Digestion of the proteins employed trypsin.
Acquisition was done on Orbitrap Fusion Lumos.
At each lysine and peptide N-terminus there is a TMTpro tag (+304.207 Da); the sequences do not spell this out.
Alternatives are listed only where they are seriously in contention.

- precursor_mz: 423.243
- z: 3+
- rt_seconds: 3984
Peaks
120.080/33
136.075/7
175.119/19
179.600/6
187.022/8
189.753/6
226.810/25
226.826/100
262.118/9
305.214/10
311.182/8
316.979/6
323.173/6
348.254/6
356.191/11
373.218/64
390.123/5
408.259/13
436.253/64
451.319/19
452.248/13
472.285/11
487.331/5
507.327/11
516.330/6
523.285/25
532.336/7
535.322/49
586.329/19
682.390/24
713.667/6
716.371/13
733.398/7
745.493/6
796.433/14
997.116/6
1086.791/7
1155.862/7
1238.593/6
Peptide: MVFNVPTR (prob. 0.99)
PTMs: only the fixed ones | Molecular formula: C51[13C]7H95N13[15N]2O14S | Neutral mass: 1266.707 Da
Annotated peaks:
  436.253 b1
  373.218 y3
  535.322 b2
  120.080 imm. F
  682.390 b3
  175.119 y1
  586.329 y5
  796.433 b4
  716.371 y6-NH3
  408.259 a1
  507.327 a2
  472.285 y4
  356.191 y3-NH3
  305.214 intact tag
  262.118 int(FN)
  733.398 y6